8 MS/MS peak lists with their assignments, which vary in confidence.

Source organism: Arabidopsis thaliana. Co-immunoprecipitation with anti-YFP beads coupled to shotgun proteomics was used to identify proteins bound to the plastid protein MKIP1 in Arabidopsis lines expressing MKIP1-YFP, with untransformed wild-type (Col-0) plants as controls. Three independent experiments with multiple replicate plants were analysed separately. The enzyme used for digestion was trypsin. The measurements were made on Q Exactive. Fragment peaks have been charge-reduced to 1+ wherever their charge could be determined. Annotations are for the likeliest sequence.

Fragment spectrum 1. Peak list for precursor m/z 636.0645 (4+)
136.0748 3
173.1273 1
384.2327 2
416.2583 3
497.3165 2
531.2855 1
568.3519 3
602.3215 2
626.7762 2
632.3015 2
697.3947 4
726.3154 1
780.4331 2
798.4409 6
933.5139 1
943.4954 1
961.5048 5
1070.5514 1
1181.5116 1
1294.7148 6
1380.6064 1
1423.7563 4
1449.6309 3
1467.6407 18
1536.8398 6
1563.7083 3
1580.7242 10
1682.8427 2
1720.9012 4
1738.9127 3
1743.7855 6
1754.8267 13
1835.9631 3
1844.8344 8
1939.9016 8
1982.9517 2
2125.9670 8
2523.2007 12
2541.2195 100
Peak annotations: 416.2583 [y4]; 531.2855 [y5]; 602.3215 [y6]; 1181.5116 [y12]; 626.7762 [y13²⁺]; 1380.6064 [y14]; 1467.6407 [y15]; 1580.7242 [y16]; 1743.7855 [y17]; 1844.8344 [y18]; 384.2327 [b3]; 497.3165 [b4]; 568.3519 [b5]; 697.3947 [b6]; 798.4409 [b7]; 961.5048 [b8]; 1754.8267 [b16]; 1939.9016 [b18]; 2125.9670 [b20]; 1449.6309 [y15-H2O]; 1563.7083 [y16-NH3]; 780.4331 [b7-H2O]; 943.4954 [b8-H2O]; 933.5139 [a8]; 2541.2195 [parent]; 136.0748 [immonium Y]
Sequence: RVQLAETYLSQAALGDANADAIGR, carrying a calcium ion in place of two protons (+37.947 Da) at an undetermined site (confidence 90%)

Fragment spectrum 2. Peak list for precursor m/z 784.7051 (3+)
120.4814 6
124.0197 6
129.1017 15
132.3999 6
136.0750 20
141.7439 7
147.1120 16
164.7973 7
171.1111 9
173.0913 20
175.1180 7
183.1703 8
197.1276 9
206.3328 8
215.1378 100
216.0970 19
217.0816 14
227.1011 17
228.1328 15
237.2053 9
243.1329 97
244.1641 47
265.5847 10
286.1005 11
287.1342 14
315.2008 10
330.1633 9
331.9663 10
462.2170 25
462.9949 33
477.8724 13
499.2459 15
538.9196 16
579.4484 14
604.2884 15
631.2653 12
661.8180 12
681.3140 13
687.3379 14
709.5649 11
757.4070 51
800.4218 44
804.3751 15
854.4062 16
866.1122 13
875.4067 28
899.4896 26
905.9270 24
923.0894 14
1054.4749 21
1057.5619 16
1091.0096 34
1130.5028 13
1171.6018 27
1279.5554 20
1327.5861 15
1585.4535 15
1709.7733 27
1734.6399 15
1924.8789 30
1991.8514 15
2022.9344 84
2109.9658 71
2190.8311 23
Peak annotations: 147.1120 [y1]; 244.1641 [y2]; 604.2884 [y6]; 804.3751 [y8]; 875.4067 [y9]; 854.4062 [y17²⁺]; 2022.9344 [y20]; 2109.9658 [y21]; 243.1329 [b2]; 330.1633 [b3]; 1279.5554 [b12]; 129.1017 [y1-H2O]; 499.2459 [y5-H2O]; 215.1378 [a2]
Sequence: LESVDTSAVEPEVVAAESGSEPK plus a sodium ion in place of a proton (+21.982 Da), site not determined (confidence 40%); none of these (confidence 60%)

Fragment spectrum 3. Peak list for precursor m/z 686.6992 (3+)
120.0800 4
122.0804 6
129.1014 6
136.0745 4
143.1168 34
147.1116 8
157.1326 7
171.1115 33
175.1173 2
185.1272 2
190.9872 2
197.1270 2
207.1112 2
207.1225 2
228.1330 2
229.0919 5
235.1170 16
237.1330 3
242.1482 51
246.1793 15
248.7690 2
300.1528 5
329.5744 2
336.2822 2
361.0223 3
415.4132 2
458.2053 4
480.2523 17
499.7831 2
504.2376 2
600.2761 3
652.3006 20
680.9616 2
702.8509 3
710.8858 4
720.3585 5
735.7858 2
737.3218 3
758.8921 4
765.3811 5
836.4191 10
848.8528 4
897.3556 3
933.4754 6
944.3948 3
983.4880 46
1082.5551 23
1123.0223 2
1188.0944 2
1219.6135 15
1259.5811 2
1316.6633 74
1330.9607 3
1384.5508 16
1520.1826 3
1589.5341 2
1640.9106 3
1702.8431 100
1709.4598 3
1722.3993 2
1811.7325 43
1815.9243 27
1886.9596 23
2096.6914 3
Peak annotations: 175.1173 [y1]; 480.2523 [y4]; 652.3006 [y6]; 765.3811 [y7]; 836.4191 [y8]; 983.4880 [y9]; 1082.5551 [y10]; 1219.6135 [y11]; 1316.6633 [y12]; 758.8921 [y14²⁺]; 1702.8431 [y16]; 1815.9243 [y17]; 1886.9596 [y18]; 171.1115 [b2]; 242.1482 [b3]; 143.1168 [a2]; 157.1326 [int. IA-CO]; 185.1272 [int. IA]; 207.1225 [int. PH-CO]; 235.1170 [int. PH]; 237.1330 [int. HV]; 300.1528 [int. LGE]; 120.0800 [immonium F]; 136.0745 [immonium Y]
Sequence: GIALGELSPHVFAIGDAAYR selected as M+1 (confidence 99%)
PTMs: none
Elemental formula: C94H145N25O27
Bond coverage: 13 of 19
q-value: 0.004

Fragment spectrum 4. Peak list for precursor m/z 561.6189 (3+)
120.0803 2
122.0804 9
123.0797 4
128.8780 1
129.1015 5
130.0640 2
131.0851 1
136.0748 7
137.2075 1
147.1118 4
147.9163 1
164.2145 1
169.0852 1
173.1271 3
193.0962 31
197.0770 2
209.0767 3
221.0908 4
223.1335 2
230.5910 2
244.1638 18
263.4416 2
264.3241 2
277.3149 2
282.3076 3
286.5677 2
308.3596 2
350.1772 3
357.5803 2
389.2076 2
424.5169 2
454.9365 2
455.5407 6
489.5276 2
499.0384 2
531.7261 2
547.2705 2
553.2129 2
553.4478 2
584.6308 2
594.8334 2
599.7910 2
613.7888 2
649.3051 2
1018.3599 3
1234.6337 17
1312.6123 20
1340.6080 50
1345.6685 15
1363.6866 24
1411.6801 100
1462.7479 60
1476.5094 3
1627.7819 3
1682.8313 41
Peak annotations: -
Sequence: unidentified

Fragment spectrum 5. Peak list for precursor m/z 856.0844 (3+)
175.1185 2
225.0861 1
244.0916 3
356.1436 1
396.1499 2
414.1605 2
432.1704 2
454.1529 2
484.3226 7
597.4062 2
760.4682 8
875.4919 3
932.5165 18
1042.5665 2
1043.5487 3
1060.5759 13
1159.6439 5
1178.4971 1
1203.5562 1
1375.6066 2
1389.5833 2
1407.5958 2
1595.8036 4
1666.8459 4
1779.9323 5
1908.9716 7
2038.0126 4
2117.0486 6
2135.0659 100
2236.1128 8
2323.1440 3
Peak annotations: -
Sequence: no confident match

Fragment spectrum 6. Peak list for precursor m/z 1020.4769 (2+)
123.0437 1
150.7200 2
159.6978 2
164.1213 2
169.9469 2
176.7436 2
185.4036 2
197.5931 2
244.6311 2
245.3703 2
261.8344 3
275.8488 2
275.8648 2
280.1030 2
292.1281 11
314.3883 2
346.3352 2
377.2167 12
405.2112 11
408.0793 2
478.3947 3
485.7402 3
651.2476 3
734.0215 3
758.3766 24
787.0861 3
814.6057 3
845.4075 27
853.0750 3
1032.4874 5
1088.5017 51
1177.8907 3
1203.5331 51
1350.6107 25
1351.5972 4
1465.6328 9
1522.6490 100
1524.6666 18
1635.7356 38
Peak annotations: 758.3766 [y7]; 845.4075 [y8]; 1088.5017 [y10]; 1203.5331 [y11]; 1350.6107 [y12]; 1465.6328 [y13]; 1522.6490 [y14]; 1635.7356 [y15]; 292.1281 [b3]; 405.2112 [b4]; 377.2167 [a4]
Sequence: YGAIIGDFN(deam)GWSPTENAAR (confidence 99%)
PTMs: deamidation on N9
Elemental formula: C91H130N24O30
Bond coverage: 9 of 18

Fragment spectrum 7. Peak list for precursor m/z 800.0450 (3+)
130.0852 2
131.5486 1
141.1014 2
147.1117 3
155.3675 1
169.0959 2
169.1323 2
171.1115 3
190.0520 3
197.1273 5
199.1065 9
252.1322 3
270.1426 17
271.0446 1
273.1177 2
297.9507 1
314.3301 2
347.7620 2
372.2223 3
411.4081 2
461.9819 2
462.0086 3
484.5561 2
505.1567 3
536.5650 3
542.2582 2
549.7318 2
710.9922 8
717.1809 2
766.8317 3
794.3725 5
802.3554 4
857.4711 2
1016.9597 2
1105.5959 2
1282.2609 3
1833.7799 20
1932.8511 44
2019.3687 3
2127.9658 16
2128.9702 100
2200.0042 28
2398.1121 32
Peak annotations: 147.1117 [y1]; 766.8317 [y15²⁺]; 802.3554 [y16²⁺]; 1833.7799 [y18]; 1932.8511 [y19]; 2128.9702 [y21]; 2200.0042 [y22]; 199.1065 [b2]; 270.1426 [b3]; 130.0852 [y1-NH3]; 252.1322 [b3-H2O]; 171.1115 [a2]; 794.3725 [parent-NH3³⁺]; 2398.1121 [parent]; 141.1014 [int. PA-CO]; 169.0959 [int. PA]; 169.1323 [int. PV-CO]; 197.1273 [int. PV]; 273.1177 [int. GNT]
Sequence: TPAPVVTEASSEESGNTATAESIK, carrying a sodium ion in place of a proton (+21.982 Da) at an undetermined site (confidence 40%); none of these (confidence 60%)

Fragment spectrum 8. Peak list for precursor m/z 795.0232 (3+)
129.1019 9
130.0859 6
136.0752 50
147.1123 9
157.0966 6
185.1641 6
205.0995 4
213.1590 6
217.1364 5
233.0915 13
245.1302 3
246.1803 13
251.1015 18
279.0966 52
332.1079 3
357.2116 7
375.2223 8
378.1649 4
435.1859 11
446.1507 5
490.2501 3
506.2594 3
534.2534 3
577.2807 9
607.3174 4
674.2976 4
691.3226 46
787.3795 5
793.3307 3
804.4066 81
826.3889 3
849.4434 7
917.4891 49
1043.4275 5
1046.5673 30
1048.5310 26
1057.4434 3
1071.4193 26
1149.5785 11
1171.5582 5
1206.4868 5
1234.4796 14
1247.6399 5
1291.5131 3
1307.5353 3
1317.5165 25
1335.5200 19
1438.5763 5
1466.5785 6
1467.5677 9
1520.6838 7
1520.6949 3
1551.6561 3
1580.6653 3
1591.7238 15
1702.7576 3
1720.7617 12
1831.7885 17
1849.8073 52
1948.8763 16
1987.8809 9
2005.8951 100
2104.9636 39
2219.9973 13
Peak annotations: 147.1123 [y1]; 246.1803 [y2]; 375.2223 [y3]; 490.2501 [y4]; 577.2807 [y5]; 691.3226 [y6]; 804.4066 [y7]; 917.4891 [y8]; 1048.5310 [y9]; 1149.5785 [y10]; 1520.6949 [y13]; 1591.7238 [y14]; 1720.7617 [y15]; 1849.8073 [y16]; 1948.8763 [y17]; 2005.8951 [y18]; 2104.9636 [y19]; 2219.9973 [y20]; 279.0966 [b2]; 378.1649 [b3]; 435.1859 [b4]; 534.2534 [b5]; 1071.4193 [b10]; 1234.4796 [b11]; 1335.5200 [b12]; 1466.5785 [b13]; 129.1019 [y1-H2O]; 130.0859 [y1-NH3]; 357.2116 [y3-H2O]; 674.2976 [y6-NH3]; 787.3795 [y7-NH3]; 1702.7576 [y15-H2O]; 1831.7885 [y16-H2O]; 1987.8809 [y18-H2O]; 1317.5165 [b12-H2O]; 251.1015 [a2]; 506.2594 [a5]; 1043.4275 [a10]; 1206.4868 [a11]; 1307.5353 [a12]; 1438.5763 [a13]; 157.0966 [int. VG]; 217.1364 [int. MI-CO]; 245.1302 [int. MI]; 332.1079 [int. SDE]; 446.1507 [int. NSDE]; 136.0752 [immonium Y]
Sequence: YDVGVEEAGEYTMILNSDEVK, carrying a sodium ion in place of a proton (+21.982 Da) at an undetermined site (confidence 90%)